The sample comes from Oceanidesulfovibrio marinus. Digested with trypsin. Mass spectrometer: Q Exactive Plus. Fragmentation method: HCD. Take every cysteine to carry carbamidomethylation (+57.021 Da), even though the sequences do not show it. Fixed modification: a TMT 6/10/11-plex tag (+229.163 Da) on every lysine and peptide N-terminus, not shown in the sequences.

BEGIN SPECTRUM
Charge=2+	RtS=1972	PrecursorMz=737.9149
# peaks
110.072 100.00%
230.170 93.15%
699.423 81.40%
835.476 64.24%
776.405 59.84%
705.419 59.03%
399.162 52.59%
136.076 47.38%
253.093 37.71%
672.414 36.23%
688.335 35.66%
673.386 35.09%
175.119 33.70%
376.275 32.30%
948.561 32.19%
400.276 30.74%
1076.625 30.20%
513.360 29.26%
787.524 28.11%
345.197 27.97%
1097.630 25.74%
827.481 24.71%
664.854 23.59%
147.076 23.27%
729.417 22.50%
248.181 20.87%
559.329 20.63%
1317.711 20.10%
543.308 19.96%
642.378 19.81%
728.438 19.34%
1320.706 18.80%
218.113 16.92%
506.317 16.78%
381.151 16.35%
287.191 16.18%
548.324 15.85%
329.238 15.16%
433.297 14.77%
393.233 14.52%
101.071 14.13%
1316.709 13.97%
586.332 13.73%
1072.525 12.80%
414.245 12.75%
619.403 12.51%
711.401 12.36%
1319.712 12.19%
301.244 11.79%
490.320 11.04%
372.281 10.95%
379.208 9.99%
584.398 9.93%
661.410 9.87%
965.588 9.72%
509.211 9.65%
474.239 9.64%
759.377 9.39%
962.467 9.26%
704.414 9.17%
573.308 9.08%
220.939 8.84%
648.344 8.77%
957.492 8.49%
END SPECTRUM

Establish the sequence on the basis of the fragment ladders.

Charge 2+ and m/z 737.9149 put the neutral mass of the precursor at 1473.815 Da.

The y-ion series, read from the C-terminus, with a start of 19.018 (water plus a proton):
y1 175.119: +156.101 = R
y 648.344: +473.225 = residues left unassigned
y 776.405: +128.061 = Q
y 962.467: +186.062 = a mass that would fit W, or A + D, or E + G
The whole peptide (MH+) lies 512.36 above the last y ion, matching residues left unassigned

Here is the b series, read from the N-terminus and starting from a proton (1.007):
b1 287.191: +286.184 = G with the terminal +229.16
b2 400.276: +113.085 = L/I
b3 513.360: +113.084 = L/I
b4 584.398: +71.038 = A
b5 699.423: +115.025 = D
b6 827.481: +128.058 = Q

Partial sequence: GLLADQ[473.225 Da]R. L = Leu or Ile.

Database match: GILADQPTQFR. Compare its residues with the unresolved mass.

473.225 = PTQF (calculated 473.227)
The peptide's calculated mass is 1473.814 Da.

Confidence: 99%
Annotated peaks: cleaved tag (230.170), b5+ (699.423), y6+ (776.405), y1+ (175.119), b2+ (400.276), b3+ (513.360), b6+ (827.481), b1+ (287.191), imm(Q) (101.071), a2+ (372.281), b4+ (584.398), y6-NH3+ (759.377), y8+ (962.467), y5+ (648.344)
Probable second peptide in the scan: VTELYLQHDGA (2+), giving y2+ (147.076), y4+ (399.162), b3+ (559.329), b4+ (672.414), b5+ (835.476), b6+ (948.561), b7+ (1076.625)